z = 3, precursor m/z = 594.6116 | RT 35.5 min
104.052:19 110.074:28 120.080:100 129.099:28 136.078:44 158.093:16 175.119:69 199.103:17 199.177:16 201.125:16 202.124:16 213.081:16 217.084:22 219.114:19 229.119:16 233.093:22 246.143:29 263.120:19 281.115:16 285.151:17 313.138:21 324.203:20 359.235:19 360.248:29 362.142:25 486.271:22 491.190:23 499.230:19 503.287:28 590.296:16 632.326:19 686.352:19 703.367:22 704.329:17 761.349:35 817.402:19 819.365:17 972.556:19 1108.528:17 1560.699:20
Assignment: MEQERFEEAENTLR, probability 90%
Elemental formula: C73H116N22O28S | Calculated monoisotopic mass: 1780.8050 Da | Explained intensity: 40% | Backbone bonds with an ion: 6 of 13 | Species: Mus musculus
Labelled peaks:
mz,ion
120.080,imm F
175.119,y1
761.349,y12^2
503.287,y4
486.271,y4-NH3
233.093,a2
703.367,y6
104.052,imm M
632.326,y5
686.352,y6-NH3
1108.528,y9
158.093,y1-NH3

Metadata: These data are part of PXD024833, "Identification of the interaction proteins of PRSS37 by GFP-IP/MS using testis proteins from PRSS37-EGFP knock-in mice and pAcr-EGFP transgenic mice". Material from Mus musculus was analysed. Conditions of this sample: material: testis; genotype: PRSS37-EGFP knock-in heterozygous; extract: anti-GFP immunoprecipitation. Digestion protease: trypsin. Spectrometer: TripleTOF 5600.